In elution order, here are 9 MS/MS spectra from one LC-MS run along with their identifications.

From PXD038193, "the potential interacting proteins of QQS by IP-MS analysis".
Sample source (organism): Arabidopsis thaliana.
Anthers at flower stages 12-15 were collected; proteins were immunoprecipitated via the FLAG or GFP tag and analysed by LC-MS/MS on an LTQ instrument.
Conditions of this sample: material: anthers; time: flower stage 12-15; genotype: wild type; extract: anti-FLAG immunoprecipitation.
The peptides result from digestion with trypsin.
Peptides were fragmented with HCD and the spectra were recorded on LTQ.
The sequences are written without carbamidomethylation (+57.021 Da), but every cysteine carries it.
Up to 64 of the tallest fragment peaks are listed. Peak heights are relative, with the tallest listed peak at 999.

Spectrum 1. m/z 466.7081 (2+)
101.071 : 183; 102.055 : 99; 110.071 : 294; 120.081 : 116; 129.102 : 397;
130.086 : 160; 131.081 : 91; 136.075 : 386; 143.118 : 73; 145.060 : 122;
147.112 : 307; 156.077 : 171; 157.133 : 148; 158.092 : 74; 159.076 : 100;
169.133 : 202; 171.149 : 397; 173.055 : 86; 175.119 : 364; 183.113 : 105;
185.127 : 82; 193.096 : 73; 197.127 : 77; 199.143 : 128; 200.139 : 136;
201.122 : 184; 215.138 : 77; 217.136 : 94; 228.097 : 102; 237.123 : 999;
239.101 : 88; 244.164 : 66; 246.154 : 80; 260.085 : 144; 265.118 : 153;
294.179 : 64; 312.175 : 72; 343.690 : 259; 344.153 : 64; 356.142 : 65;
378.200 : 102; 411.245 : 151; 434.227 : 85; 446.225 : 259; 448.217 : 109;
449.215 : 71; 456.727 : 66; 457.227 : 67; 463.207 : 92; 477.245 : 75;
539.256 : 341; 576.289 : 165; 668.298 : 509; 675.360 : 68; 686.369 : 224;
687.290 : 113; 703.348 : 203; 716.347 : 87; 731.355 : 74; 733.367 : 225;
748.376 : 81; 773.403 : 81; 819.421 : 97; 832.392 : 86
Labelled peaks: 102.055 immonium E; 136.075 immonium Y; 158.092 y1-NH3; 175.119 y1; 237.123 a2; 265.118 b2; 539.256 y5; 668.298 y6
Sequences that fit: {"TYEGYGSR": 0.90}
Mods: none; Chemical formula: C40H57N11O15; Precursor error: -2.0 ppm; Neutral mass: 931.402 Da; Stretches of unproven order: T1-Y2, G4-S7

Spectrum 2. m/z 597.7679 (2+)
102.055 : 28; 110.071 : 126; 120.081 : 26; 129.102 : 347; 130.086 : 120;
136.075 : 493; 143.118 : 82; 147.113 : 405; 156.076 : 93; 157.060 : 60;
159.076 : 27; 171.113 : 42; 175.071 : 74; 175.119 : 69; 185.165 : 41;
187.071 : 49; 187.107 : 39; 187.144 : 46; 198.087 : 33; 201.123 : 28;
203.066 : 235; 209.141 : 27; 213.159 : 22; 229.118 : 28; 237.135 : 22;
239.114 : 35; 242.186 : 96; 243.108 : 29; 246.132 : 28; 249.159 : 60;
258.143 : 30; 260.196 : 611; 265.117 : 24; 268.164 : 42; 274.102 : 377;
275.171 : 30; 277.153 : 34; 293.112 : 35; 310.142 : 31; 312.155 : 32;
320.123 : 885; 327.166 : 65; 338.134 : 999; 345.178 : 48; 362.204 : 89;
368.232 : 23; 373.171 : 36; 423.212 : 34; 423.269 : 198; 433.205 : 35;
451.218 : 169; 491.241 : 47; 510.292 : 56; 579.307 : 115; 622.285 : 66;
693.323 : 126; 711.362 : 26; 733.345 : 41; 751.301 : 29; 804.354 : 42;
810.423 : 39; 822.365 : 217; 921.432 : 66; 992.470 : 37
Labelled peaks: 102.055 immonium E; 129.102 y1-H2O; 130.086 y1-NH3; 147.113 y1; 175.071 a2; 203.066 b2; 258.143 y2-NH3; 274.102 b3; 275.171 y2; 345.178 y3-NH3; 362.204 y3; 373.171 b4; 491.241 y4; 622.285 y5; 693.323 y6; 804.354 y7-H2O; 822.365 y7; 921.432 y8; 992.470 y9
Sequences that fit: {"SDAVEAMESQK": 0.99}
Mods: none; Chemical formula: C47H79N13O21S; Precursor error: -1.8 ppm; Neutral mass: 1193.521 Da; Stretches of unproven order: S1-D2

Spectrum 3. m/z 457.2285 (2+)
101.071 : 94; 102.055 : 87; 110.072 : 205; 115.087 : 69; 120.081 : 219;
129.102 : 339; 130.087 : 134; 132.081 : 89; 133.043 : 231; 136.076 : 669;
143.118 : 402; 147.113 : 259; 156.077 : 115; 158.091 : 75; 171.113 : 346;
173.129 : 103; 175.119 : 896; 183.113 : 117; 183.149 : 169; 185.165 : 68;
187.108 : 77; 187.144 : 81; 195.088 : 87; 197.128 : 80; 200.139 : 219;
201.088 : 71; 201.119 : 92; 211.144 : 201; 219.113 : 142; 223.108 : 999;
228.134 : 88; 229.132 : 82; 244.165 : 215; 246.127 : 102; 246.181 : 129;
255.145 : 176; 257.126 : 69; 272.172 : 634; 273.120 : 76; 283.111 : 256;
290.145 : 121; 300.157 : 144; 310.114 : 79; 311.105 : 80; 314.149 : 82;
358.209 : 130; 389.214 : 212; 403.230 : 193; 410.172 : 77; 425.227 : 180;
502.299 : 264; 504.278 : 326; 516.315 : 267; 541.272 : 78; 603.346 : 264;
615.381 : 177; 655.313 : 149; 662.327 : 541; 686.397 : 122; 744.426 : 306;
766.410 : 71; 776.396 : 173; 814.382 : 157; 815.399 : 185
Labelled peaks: 136.076 immonium Y; 158.091 y1-NH3; 175.119 y1; 273.120 y2-NH3; 283.111 a2; 290.145 y2; 311.105 b2; 403.230 y3; 410.172 b3; 425.227 parent-CH4SO^2; 504.278 y4; 603.346 y5; 766.410 y6
Sequences that fit: {"M[+15.9949]YVTLDR": 0.99}
Mods: oxidation on M1; Chemical formula: C39H64N10O13S; Precursor error: +5.4 ppm; Source protein: 2,3-bisphosphoglycerate-independent phosphoglycerate mutase 1 (PGM1, O04499); Neutral mass: 912.442 Da; Stretches of unproven order: none
Another precursor seems to contribute: VAEVIVER [z=2] - 171.113 b2; 300.157 b3; 516.315 y4; 615.381 y5; 744.426 y6

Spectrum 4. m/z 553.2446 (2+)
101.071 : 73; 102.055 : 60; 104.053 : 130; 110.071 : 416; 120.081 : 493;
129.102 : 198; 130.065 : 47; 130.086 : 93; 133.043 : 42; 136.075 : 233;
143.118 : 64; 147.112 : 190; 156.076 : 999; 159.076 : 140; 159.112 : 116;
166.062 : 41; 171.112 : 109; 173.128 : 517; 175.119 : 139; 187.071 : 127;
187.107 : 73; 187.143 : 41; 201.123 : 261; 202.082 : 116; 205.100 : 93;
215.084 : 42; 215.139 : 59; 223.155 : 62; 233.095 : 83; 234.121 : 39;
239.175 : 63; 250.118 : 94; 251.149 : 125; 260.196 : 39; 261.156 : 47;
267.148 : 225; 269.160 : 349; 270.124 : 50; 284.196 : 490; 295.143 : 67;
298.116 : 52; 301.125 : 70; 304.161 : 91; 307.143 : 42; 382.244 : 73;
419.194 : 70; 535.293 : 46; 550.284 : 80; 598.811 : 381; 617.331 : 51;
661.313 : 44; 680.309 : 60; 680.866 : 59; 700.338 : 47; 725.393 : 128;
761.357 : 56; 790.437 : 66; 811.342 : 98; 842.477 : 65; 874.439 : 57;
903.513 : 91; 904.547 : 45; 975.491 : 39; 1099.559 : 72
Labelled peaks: 104.053 immonium M; 120.081 immonium F; 129.102 y1-H2O; 130.086 y1-NH3; 133.043 immonium C(cam); 147.112 y1; 267.148 a2; 295.143 b2; 307.143 y2; 680.309 y6; 811.342 y7
Sequences that fit: {"FFMNTGTCK": 0.98}
Mods: only the fixed ones; Chemical formula: C48H72N12O14S2; Precursor error: +1.3 ppm; Neutral mass: 1104.475 Da; Stretches of unproven order: N4-T7

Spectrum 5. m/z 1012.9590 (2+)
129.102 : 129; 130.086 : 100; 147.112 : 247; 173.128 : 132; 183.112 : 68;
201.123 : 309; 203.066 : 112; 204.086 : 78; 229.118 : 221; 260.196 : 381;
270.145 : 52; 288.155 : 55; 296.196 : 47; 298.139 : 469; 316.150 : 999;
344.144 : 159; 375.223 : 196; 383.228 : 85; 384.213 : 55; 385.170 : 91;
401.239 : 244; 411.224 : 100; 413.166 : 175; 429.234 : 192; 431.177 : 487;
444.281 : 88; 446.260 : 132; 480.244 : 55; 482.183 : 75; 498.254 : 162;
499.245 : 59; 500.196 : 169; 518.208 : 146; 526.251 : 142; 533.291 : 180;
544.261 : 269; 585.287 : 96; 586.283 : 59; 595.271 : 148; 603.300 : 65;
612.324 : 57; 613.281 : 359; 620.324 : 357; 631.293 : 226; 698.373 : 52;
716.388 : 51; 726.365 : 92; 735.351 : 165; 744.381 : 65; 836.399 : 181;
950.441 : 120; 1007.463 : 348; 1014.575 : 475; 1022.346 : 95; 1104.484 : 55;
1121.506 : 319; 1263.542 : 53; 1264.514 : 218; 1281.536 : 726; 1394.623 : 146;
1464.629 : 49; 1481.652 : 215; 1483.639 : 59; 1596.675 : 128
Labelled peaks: 129.102 y1-H2O; 130.086 y1-NH3; 147.112 y1; 173.128 a2; 183.112 b2-H2O; 201.123 b2; 203.066 internal-SD; 229.118 internal-DL; 260.196 y2; 288.155 a3; 298.139 b3-H2O; 316.150 b3; 344.144 internal-DLD; 375.223 y3; 401.239 a4; 411.224 b4-H2O; 429.234 b4; 431.177 internal-SDLD; 446.260 y4; 526.251 b5-H2O; 533.291 y5; 544.261 b5; 603.300 y6-NH3; 613.281 b6-H2O; 620.324 y6; 631.293 b6; 726.365 b7-H2O; 735.351 y7; 744.381 b7; 836.399 y8; 950.441 y9; 1007.463 y10; 1104.484 y11-NH3; 1121.506 y11; 1264.514 y12-NH3; 1281.536 y12; 1394.623 y13; 1464.629 y14-NH3; 1481.652 y14; 1596.675 y15
Sequences that fit: {"ISDLDSICNGNTDSSADLK": 0.99}
Mods: only the fixed ones; Chemical formula: C80H133N23O36S; Precursor error: +1.5 ppm; Neutral mass: 2023.903 Da; Stretches of unproven order: I1-S2

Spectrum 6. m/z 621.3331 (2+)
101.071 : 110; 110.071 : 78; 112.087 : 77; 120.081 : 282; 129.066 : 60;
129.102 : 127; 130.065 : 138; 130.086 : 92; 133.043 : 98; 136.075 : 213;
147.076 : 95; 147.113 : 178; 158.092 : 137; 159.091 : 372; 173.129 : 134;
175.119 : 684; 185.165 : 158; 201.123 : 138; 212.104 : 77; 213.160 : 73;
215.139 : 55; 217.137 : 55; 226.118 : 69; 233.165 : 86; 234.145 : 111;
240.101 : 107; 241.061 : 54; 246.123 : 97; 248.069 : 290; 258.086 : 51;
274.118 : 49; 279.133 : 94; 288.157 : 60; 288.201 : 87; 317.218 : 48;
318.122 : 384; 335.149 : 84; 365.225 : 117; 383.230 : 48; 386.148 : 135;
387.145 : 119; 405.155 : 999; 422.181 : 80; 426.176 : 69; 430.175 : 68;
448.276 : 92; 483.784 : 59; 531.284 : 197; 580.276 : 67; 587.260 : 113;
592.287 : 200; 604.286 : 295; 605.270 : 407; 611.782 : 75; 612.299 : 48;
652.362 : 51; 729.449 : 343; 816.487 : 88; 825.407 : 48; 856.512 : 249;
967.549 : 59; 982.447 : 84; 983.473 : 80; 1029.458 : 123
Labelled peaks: 101.071 immonium Q; 129.102 y1-H2O; 130.086 y1-NH3; 133.043 a1; 147.113 y1; 317.218 y3; 386.148 b3; 483.784 y9-H2O^2; 856.512 y8; 967.549 y9-NH3
Sequences that fit: {"CPQPDLTLGLK": 0.90}
Mods: only the fixed ones; Chemical formula: C54H92N14O17S; Precursor error: +2.5 ppm; Neutral mass: 1240.652 Da; Stretches of unproven order: C1-Q3, P4-L8, G9-L10

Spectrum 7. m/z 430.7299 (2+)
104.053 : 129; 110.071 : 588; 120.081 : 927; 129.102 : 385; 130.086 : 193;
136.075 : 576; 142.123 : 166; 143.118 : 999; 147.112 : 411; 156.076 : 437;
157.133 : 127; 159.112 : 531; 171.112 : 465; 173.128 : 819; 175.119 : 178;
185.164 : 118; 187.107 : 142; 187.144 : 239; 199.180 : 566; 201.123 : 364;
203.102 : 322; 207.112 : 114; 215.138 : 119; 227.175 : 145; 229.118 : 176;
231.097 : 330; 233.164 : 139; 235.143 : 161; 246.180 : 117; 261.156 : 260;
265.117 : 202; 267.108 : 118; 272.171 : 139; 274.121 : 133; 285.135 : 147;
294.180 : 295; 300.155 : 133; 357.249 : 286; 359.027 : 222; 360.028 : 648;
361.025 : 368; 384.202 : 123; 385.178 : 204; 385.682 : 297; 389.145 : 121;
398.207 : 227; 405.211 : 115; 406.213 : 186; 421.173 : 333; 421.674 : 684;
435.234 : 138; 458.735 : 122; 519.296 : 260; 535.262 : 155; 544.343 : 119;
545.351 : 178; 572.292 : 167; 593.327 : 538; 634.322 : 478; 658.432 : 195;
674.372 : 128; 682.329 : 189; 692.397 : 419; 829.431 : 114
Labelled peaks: 129.102 y1-H2O; 130.086 y1-NH3; 147.112 y1; 246.180 y2; 406.213 y3; 519.296 y4; 634.322 y5
Sequences that fit: {"[+42.0106]-ALDICVK": 0.90}
Mods: acetylation on the N-terminus; Chemical formula: C37H65N9O12S; Precursor error: -2.4 ppm; Neutral mass: 859.445 Da; Stretches of unproven order: A1-L2

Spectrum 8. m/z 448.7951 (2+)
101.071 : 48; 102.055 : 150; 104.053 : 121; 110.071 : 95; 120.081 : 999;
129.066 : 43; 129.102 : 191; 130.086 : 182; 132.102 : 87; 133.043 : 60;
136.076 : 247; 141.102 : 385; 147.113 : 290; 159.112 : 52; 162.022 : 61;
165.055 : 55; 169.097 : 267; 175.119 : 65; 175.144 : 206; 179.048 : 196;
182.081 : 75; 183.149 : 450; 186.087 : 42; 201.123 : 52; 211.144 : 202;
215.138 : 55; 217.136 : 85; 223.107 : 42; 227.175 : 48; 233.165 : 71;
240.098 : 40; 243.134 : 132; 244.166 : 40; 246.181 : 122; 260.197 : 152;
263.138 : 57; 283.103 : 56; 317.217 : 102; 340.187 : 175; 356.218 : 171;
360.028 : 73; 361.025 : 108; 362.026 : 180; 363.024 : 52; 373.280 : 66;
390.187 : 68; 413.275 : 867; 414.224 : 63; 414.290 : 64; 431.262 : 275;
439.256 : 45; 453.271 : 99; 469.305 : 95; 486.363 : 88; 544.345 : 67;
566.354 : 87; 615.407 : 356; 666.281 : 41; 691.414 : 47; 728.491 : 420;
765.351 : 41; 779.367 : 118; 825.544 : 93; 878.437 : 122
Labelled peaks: 102.055 immonium E; 129.102 y1-H2O; 130.086 y1-NH3; 141.102 a2; 147.113 y1; 169.097 b2; 260.197 y2; 340.187 internal-PIE; 356.218 internal-IEL; 373.280 y3; 413.275 y7^2; 453.271 internal-PIEL; 469.305 internal-IELL; 486.363 y4; 566.354 internal-PIELL; 615.407 y5; 728.491 y6; 825.544 y7
Sequences that fit: {"APIELLLK": 0.99}
Mods: none; Chemical formula: C43H77N9O11; Precursor error: +1.6 ppm; Neutral mass: 895.576 Da; Stretches of unproven order: none

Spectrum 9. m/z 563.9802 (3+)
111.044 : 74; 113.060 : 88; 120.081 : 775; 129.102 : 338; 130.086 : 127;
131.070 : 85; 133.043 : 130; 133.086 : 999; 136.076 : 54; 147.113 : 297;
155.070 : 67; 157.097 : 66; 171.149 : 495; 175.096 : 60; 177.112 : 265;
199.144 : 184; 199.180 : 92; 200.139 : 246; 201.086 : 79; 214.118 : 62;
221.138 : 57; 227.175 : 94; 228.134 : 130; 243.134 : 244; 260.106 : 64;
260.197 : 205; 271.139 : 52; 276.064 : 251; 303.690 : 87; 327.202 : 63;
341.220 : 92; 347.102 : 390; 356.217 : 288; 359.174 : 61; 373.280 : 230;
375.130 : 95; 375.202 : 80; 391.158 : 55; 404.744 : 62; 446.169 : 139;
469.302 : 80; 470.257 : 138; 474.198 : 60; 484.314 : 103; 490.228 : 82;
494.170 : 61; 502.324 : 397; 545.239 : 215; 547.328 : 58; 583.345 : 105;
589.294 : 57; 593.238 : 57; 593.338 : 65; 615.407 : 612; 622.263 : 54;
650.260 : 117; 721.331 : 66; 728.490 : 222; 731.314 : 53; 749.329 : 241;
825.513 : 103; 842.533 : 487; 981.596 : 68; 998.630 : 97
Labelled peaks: 120.081 immonium F; 129.102 y1-H2O; 130.086 y1-NH3; 133.043 immonium C(cam); 147.113 y1; 157.097 internal-GV; 171.149 a2; 199.144 b2; 199.180 internal-LI-CO; 200.139 internal-NL-CO; 214.118 internal-VN; 227.175 internal-LI; 228.134 internal-NL; 243.134 internal-IE; 260.106 internal-VC; 260.197 y2; 271.139 internal-GVN; 276.064 internal-CD; 327.202 internal-VNL; 341.220 internal-NLI; 347.102 internal-CDA; 356.217 internal-LIE; 359.174 b3; 373.280 y3; 375.130 internal-VCD; 375.202 internal-AFGV; 391.158 internal-DAFG; 446.169 internal-VCDA; 469.302 internal-LIEL; 470.257 internal-NLIE; 474.198 b4; 484.314 y4-H2O; 494.170 internal-CDAF; 502.324 y4; 545.239 b5; 615.407 y5; 721.331 a7; 728.490 y6; 731.314 b7-H2O; 749.329 b7; 825.513 y7-NH3; 842.533 y7; 981.596 y9-NH3; 998.630 y9
Sequences that fit: {"VVCDAFGVNLIELLK": 0.99}
Mods: only the fixed ones; Chemical formula: C77H128N18O22S; Precursor error: +1.0 ppm; Neutral mass: 1688.919 Da; Stretches of unproven order: none